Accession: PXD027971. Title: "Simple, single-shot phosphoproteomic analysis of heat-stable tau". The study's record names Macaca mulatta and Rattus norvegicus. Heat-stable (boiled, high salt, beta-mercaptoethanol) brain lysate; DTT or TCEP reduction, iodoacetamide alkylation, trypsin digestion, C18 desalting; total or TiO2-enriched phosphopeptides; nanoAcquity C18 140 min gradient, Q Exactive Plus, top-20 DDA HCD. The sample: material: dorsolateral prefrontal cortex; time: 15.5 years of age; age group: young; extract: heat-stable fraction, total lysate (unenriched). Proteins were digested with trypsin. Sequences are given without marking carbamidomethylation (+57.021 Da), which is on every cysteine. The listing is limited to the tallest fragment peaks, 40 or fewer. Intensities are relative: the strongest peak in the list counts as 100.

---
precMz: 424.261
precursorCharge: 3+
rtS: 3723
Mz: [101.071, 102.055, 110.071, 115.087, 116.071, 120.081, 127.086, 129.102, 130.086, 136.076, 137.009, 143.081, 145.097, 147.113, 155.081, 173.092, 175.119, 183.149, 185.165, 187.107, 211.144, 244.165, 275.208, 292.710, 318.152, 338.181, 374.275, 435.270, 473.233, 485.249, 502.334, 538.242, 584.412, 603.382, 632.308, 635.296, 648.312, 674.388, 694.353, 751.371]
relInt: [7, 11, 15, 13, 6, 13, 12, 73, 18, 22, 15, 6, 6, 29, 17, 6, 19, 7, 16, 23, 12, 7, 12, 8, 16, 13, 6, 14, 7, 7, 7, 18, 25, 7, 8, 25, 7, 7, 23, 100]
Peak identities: y1 (147.113), y2 (275.208), y3 (374.275), y5 (584.412), y5++ (292.710), b3++ (173.092), b4 (473.233), y1-H2O (129.102), y1-NH3 (130.086), imm(Q) (101.071), imm(E) (102.055)
Peptide candidates: {"SKEQLTPLVKK": "confident"}
Mods: none; Monoisotopic mass: 1269.7656 Da; Intensity explained: 30%; Bonds covered: 6 of 10; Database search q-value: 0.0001; Precursor neutral mass: 1269.761 Da; Residues the ladder does not order: S1-E3, L5-T6, P7-L8